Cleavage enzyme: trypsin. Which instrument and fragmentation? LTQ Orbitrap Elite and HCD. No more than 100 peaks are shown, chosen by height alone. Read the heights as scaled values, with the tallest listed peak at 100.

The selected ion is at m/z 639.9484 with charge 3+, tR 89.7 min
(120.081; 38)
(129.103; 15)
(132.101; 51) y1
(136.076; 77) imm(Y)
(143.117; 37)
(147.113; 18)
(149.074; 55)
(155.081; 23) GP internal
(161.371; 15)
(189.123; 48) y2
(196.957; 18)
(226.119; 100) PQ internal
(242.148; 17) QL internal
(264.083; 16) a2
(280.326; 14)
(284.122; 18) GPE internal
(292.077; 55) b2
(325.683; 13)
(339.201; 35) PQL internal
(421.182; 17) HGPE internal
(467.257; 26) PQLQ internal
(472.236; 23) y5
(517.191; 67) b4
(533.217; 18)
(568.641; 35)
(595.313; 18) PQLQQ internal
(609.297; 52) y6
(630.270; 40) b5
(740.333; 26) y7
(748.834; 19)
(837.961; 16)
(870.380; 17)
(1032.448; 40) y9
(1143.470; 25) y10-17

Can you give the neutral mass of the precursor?
1916.823 Da, from (m/z − 1.00728) × 3.

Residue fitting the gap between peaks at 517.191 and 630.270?
The gap equals 113.079 and corresponds to leucine or isoleucine (L/I), which has a residue mass of 113.084.

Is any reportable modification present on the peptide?
Yes. Present: carbamidomethylation on C2.

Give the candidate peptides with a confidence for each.
MC[+57.0215]PQLQQYEMHGPEGL
Conf.: firm

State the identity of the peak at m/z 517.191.
That's b4 at m/z 517.191, in other words the first 4 residues (MCPQ), charge 1+.

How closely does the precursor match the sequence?
The computed m/z is 639.9479; the error is therefore +0.8 ppm.